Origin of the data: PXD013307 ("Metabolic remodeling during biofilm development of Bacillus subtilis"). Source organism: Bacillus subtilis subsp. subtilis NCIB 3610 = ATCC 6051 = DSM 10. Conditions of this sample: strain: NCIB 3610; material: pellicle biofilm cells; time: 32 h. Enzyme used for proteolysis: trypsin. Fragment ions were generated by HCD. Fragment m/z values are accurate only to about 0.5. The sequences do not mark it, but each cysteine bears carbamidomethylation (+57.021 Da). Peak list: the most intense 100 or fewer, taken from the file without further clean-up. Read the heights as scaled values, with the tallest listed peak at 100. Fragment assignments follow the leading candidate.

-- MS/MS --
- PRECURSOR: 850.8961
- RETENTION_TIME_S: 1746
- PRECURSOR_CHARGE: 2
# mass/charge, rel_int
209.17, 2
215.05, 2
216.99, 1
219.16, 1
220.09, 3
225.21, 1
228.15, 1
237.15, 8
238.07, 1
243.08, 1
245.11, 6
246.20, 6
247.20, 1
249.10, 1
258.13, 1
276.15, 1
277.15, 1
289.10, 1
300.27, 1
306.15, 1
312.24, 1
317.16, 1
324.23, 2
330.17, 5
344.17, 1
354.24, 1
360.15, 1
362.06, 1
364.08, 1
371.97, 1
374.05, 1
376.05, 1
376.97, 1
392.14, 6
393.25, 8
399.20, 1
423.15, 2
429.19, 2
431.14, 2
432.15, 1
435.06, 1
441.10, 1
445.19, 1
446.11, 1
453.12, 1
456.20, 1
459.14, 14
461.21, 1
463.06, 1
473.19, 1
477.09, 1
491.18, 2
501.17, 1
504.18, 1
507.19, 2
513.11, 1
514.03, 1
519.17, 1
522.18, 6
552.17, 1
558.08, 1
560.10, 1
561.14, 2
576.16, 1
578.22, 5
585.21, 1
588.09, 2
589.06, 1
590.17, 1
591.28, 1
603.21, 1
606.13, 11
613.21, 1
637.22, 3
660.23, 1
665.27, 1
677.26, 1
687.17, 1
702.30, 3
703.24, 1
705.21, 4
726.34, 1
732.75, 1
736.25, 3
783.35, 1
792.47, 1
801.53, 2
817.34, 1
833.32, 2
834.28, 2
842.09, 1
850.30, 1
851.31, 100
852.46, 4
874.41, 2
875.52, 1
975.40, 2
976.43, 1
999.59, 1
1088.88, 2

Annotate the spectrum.
y2 +HR at 312.24, y3 +S at 399.20, y4 +G at 456.20, y5 +F at 603.21, y6 +V at 702.30, y7 +D at 817.34, y8 +G at 874.41, y9 +T at 975.40, y14++ at 801.53, b2 +VH at 237.15, b3 +S at 324.23, b4 +E at 453.12, b5 +C at 613.21, b6 +L at 726.34, b2-H2O at 219.16, b3-H2O at 306.15, b4-H2O at 435.06, a2 at 209.17, precursor-H2O++ at 842.09, y6 M+1 at 703.24, y8 M+1 at 875.52, y9 M+1 at 976.43

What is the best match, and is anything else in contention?
VHSECLTGDVFGSHR 0.99

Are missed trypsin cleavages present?
It has none.